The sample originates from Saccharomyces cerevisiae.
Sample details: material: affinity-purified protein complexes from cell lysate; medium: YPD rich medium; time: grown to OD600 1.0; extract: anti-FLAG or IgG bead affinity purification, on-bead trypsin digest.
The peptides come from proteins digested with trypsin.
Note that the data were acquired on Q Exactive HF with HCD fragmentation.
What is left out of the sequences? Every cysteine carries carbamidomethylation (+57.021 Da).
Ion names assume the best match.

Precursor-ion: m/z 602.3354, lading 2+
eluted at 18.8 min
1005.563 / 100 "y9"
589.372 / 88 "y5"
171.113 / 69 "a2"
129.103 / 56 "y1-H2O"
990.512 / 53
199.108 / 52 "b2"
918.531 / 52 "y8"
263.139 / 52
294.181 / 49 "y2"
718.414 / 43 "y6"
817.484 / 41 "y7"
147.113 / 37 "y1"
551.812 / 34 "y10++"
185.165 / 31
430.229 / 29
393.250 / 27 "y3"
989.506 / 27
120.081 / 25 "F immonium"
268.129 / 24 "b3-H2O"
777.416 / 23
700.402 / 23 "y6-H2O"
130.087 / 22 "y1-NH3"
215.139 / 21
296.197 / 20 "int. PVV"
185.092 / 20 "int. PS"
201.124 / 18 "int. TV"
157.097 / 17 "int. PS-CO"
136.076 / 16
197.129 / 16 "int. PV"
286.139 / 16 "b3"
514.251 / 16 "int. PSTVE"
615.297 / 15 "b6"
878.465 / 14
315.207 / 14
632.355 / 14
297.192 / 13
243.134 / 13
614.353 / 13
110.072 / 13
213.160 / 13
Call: TPSTVEPVVFK - secure, 99%
Chemical formula: C56H90N12O17
Share of listed intensity explained: 71%
Backbone bonds with an ion: 9 of 10
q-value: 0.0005
Protein match: Eukaryotic translation initiation factor 3 subunit A (RPG1, P38249)
Protein positions: 44-54
Measured neutral mass: 1202.656 Da
Order not shown by the fragments: P7-V8